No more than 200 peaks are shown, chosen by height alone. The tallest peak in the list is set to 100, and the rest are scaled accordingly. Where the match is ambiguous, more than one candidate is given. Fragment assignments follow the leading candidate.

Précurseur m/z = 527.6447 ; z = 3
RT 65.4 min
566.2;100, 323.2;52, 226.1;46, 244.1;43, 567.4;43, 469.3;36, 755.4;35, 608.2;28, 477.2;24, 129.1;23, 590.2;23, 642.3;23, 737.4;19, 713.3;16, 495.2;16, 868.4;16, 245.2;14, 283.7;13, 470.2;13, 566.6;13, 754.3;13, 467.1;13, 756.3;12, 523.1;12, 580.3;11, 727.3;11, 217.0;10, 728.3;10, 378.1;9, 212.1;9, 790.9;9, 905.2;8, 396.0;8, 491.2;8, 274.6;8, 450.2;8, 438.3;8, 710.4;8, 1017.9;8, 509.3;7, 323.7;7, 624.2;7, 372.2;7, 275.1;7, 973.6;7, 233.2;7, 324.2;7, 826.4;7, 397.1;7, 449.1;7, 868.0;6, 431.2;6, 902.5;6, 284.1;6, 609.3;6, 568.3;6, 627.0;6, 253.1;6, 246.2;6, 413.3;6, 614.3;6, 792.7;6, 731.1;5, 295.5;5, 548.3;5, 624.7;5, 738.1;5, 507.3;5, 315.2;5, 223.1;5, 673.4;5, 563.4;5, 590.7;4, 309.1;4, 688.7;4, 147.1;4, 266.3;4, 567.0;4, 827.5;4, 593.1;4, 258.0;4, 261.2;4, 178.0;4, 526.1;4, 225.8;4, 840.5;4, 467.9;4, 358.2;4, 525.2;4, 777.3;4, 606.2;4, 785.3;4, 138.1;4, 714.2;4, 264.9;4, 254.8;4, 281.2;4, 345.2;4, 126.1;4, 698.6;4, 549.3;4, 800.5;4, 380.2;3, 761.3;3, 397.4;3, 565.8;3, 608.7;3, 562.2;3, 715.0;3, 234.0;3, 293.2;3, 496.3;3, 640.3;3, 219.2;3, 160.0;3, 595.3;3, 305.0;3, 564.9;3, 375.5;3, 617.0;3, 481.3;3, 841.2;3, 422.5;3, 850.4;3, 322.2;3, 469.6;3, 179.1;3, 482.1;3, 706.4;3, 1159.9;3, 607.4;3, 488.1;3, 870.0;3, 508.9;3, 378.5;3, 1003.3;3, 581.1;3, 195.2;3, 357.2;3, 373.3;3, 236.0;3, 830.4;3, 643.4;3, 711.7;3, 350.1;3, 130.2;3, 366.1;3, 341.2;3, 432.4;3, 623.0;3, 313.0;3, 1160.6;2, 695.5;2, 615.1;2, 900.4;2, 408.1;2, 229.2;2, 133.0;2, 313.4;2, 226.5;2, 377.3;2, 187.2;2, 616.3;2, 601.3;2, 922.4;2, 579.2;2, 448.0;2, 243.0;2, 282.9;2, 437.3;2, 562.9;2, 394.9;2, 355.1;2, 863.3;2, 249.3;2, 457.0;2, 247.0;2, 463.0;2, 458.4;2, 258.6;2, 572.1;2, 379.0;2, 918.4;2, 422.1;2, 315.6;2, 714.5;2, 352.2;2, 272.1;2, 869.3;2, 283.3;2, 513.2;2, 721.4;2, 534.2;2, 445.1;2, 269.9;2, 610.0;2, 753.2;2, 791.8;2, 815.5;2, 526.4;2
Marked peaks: 147.1 (y1), 244.1 (y2), 372.2 (y3), 469.3 (y4), 566.2 (y5), 283.7 (y5++), 713.3 (y6), 973.6 (y8), 580.3 (y10++), 509.3 (b6), 608.2 (b7), 755.4 (b8), 378.1 (b8++), 868.4 (b9), 129.1 (y1-H2O), 226.1 (y2-H2O), 491.2 (b6-H2O), 590.2 (b7-H2O), 737.4 (b8-H2O), 373.3 (y3 iso1), 714.2 (y6 iso1), 756.3 (b8 iso1), 869.3 (b9 iso1)
Best candidate: LPGGPSVFIFPPKPK (99%)
Calculated monoisotopic mass: 1579.9126 Da
Mass error: -0.2 ppm
Cleavages seen: 10 of 14
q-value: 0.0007
Observed mass: 1579.912 Da

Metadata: Digestion: trypsin. Fragmented by HCD. Fragment masses are of low resolution, good to about 0.5 m/z.